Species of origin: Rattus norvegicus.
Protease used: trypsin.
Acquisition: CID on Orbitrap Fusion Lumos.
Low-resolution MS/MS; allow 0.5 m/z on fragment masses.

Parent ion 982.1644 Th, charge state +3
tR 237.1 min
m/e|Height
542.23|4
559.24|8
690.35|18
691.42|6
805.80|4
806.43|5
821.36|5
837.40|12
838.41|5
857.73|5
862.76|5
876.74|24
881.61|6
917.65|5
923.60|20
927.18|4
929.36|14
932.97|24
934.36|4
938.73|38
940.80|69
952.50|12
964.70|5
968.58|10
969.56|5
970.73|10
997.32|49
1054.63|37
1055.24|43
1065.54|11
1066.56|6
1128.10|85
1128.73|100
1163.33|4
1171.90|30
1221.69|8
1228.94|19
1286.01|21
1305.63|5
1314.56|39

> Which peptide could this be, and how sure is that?
1) [TMT6plex]-APLQELSPSEEEALRLDFSNNGWL (99%)

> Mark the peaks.
690.35 y(6), 837.40 y(7), 952.50 y(8), 1065.54 y(9), 1221.69 y(10), 881.61 b(6), 968.58 b(7), 862.76 b(14)²⁺, 997.32 b(16)²⁺, 1054.63 b(17)²⁺, 1128.10 b(18)²⁺, 1171.90 b(19)²⁺, 1228.94 b(20)²⁺, 1286.01 b(21)²⁺, 1314.56 b(22)²⁺, 934.36 y(8)-H2O, 940.80 b(15)²⁺ or y(16)²⁺, 691.42 y(6) 13C, 838.41 y(7) 13C, 969.56 b(7) 13C, 1066.56 y(9) 13C

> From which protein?
4-hydroxy-2-oxoglutarate aldolase, mitochondrial (Hoga1, A6JHA2), residues 298 to 321.

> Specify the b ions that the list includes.
b6, b7, b14, b16, b17, b18, b19, b20, b21 and b22.